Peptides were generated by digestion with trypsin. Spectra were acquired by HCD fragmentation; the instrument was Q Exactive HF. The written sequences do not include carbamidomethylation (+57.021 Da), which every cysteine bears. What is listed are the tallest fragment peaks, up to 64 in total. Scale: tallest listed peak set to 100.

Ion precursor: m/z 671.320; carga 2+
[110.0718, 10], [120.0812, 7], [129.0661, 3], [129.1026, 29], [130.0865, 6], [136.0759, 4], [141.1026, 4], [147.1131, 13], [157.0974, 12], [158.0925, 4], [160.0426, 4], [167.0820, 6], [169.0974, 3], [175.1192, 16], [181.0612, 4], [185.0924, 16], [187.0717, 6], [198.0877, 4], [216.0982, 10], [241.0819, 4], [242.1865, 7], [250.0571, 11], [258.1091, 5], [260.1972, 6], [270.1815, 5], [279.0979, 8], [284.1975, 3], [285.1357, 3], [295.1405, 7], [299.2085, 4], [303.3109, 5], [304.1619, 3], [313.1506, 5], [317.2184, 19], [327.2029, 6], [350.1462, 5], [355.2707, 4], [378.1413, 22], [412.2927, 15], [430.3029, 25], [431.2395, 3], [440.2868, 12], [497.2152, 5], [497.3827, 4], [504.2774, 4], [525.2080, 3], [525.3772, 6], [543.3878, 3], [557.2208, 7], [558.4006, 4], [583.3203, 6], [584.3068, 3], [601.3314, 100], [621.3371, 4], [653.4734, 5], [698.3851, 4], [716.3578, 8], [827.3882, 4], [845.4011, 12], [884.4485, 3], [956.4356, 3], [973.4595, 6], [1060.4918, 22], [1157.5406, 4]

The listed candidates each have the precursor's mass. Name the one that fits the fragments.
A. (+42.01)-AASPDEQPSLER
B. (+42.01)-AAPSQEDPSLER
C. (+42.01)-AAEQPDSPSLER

The answer is B.

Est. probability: 99%
Annotation: [(141.1026, "internal AP-28"), (157.0974, "a2"), (158.0925, "y1-17"), (167.0820, "b2-18"), (169.0974, "internal AP"), (175.1192, "y1"), (185.0924, "b2"), (198.0877, "internal SQ-18"), (216.0982, "internal SQ"), (258.1091, "internal QE"), (295.1405, "internal PSQ-18"), (304.1619, "y2"), (313.1506, "internal PSQ"), (504.2774, "y4"), (557.2208, "internal PSQED"), (583.3203, "y5-18"), (584.3068, "y5-17"), (601.3314, "y5"), (716.3578, "y6"), (827.3882, "y7-18"), (845.4011, "y7"), (956.4356, "y8-17"), (973.4595, "y8"), (1060.4918, "y9"), (1157.5406, "y10")]